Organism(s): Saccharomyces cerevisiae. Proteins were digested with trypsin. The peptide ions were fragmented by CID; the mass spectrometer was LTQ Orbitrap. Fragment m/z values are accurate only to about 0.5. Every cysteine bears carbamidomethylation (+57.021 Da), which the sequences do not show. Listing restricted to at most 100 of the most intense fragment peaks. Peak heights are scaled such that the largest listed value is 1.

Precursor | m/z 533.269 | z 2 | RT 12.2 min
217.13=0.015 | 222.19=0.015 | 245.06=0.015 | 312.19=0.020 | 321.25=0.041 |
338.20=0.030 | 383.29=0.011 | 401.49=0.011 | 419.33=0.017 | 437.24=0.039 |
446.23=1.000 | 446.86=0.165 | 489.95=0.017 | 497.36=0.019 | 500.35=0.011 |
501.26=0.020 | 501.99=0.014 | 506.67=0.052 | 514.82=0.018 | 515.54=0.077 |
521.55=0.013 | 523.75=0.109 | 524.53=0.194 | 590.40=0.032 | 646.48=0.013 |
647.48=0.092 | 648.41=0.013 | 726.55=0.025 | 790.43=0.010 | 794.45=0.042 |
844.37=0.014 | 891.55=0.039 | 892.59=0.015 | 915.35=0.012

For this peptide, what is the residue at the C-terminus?
Lysine (K).

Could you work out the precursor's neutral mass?
That works out to 1064.523 Da: (m/z − 1.00728) × 2.

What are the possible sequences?
SSPFGGSSHAK[+4.0251] [almost certain, 99%]

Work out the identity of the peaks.
437.24,y9-H2O++
446.23,y4
524.53,p-H2O++
590.40,y6
647.48,y7
648.41,y7 isotope
794.45,y8
891.55,y9
892.59,y9 isotope

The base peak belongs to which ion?
At m/z 446.23: y4, corresponding to the last 4 residues (SHAK), charge 1+.

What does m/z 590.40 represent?
The ion at m/z 590.40 is y6, corresponding to the last 6 residues (GSSHAK), charge 1+.